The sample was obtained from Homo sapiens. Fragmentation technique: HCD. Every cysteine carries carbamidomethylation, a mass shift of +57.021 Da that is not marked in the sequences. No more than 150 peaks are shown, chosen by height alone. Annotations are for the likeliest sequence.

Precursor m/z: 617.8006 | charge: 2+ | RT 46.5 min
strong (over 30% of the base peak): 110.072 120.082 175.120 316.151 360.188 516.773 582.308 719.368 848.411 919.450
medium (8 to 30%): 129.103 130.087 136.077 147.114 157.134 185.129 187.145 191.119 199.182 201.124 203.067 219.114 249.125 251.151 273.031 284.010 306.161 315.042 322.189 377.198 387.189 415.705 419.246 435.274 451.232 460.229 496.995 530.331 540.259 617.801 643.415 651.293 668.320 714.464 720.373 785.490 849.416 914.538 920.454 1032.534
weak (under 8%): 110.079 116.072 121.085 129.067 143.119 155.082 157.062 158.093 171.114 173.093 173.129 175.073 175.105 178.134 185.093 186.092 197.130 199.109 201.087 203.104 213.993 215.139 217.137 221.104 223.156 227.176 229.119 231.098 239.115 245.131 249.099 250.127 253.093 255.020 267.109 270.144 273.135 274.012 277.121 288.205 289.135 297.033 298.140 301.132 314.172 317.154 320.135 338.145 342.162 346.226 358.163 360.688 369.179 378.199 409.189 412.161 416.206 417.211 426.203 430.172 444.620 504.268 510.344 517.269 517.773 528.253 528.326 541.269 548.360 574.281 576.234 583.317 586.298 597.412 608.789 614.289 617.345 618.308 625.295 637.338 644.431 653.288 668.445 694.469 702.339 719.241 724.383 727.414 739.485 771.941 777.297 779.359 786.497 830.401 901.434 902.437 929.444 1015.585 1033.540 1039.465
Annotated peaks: 175.120 -> y1; 306.161 -> y2; 419.246 -> y3; 582.308 -> y4; 719.368 -> y5; 360.188 -> y5++; 848.411 -> y6; 919.450 -> y7; 460.229 -> y7++; 1032.534 -> y8; 516.773 -> y8++; 574.281 -> y9++; 203.067 -> b2; 316.151 -> b3; 387.189 -> b4; 653.288 -> b6; 929.444 -> b8; 158.093 -> y1-NH3; 289.135 -> y2-NH3; 702.339 -> y5-NH3; 298.140 -> b3-H2O; 369.179 -> b4-H2O; 175.073 -> a2; 625.295 -> a6; 608.789 -> precursor-H2O++; 617.801 -> precursor++; 157.134 -> LA-CO internal; 173.093 -> AQ(deam)-CO internal; 185.129 -> LA internal; 201.087 -> AQ(deam) internal; 201.124 -> DL-CO internal; 217.137 -> LM-CO internal; 229.119 -> DL internal; 239.115 -> Q(deam)H-CO internal; 245.131 -> LM internal; 267.109 -> Q(deam)H internal; 273.135 -> HY-CO internal; 301.132 -> HY internal; 314.172 -> LAQ(deam) internal; 338.145 -> AQ(deam)H internal; 430.172 -> Q(deam)HY internal; 451.232 -> LAQ(deam)H internal; 110.072 -> H immonium; 136.077 -> Y immonium; 317.154 -> b3 isotope; 360.688 -> y5++ isotope; 583.317 -> y4 isotope; 618.308 -> precursor++ isotope; 720.373 -> y5 isotope; 849.416 -> y6 isotope; 920.454 -> y7 isotope; 1033.540 -> y8 isotope
Peptide: SDLAQ(deam)HYLMR, 99%
Modifications: deamidation on Q5; Chemical formula: C53H83N15O17S; Calculated mass: 1233.5812 Da; Matched intensity: 56%; Bonds covered: 9 of 9; Source protein: T-complex protein 1 subunit gamma (CCT3, P49368); Location: 297-306; Species: Homo sapiens; Order not fixed by the main ion series: none